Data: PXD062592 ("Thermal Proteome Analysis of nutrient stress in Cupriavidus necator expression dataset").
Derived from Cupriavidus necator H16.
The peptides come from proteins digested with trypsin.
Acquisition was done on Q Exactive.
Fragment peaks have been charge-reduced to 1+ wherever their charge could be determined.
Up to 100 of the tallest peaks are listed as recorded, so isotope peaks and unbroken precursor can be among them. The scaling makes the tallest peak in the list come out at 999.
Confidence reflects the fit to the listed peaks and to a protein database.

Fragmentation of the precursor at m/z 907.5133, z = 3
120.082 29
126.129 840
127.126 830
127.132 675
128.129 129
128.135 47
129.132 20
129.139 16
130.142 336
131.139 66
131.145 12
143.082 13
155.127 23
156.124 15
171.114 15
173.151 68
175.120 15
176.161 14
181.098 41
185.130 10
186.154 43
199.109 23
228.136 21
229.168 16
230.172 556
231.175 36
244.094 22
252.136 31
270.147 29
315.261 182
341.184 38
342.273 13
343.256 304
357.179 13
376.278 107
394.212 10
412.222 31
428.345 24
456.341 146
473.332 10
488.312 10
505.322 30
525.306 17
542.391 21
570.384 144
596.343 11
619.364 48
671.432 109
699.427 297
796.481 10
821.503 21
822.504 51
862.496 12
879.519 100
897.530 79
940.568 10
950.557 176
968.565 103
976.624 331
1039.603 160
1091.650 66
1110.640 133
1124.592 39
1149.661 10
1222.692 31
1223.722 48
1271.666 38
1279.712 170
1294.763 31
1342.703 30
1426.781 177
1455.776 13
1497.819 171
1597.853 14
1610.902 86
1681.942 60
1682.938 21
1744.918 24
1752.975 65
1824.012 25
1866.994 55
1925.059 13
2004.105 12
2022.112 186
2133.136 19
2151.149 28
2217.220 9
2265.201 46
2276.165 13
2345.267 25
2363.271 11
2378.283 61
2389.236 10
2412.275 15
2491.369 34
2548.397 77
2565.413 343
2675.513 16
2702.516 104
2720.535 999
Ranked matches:
- [+229.1629]-IINEPTAAALAFGMDK[+229.1629]NEK[+229.1629]: 0.99
PTMs: a TMT 6/10/11-plex tag on the N-terminus, a TMT 6/10/11-plex tag on K16 and a TMT 6/10/11-plex tag on K19; Monoisotopic mass: 2719.5187 Da; Precursor error: -0.2 ppm; Intensity explained: 89%; Bonds covered: 18 of 18; From protein: Chaperone protein DnaK (dnaK, Q0K757); Protein's organism: Cupriavidus necator; Order taken from the database: none
Fragment matches: 376.278 is y1 +K[+229.1629] | 505.322 is y2 +E | 619.364 is y3 +N | 976.624 is y4 +K[+229.1629] | 1091.650 is y5 +D | 1222.692 is y6 +M | 1279.712 is y7 +G | 1426.781 is y8 +F | 1497.819 is y9 +A | 1610.902 is y10 +L | 1681.942 is y11 +A | 1752.975 is y12 +A | 1824.012 is y13 +A | 1925.059 is y14 +T | 2022.112 is y15 +P | 2151.149 is y16 +E | 2265.201 is y17 +N | 2378.283 is y18 +I | 343.256 is b1 +[+229.1629]-I | 456.341 is b2 +I | 570.384 is b3 +N | 699.427 is b4 +E | 796.481 is b5 +P | 897.530 is b6 +T | 968.565 is b7 +A | 1039.603 is b8 +A | 1110.640 is b9 +A | 1223.722 is b10 +L | 1294.763 is b11 +A | 1744.918 is b15 | 2345.267 is b18 +K[+229.1629]NE | 2004.105 is y15-H2O | 2133.136 is y16-H2O | 1124.592 is y17-NH3++ | 879.519 is b6-H2O | 950.557 is b7-H2O | 315.261 is a1 | 428.345 is a2 | 542.391 is a3 | 671.432 is a4 | 940.568 is a7 | 2720.535 is p | 143.082 is int AA | 171.114 is int PT-CO | 181.098 is int PT-H2O | 185.130 is int AL | 199.109 is int PT | 228.136 is int IN | 244.094 is int NE | 252.136 is int PTA-H2O | 270.147 is int PTA | 341.184 is int PTAA | 357.179 is int INE | 412.222 is int PTAAA | 525.306 is int PTAAAL | 120.082 is F immonium | 230.172 is whole tag | 126.129 is reporter | 127.126 is reporter | 127.132 is reporter | 128.129 is reporter | 128.135 is reporter | 129.132 is reporter | 129.139 is reporter | 130.142 is reporter | 131.139 is reporter | 131.145 is reporter | 231.175 is whole tag 13C | 1682.938 is y11 13C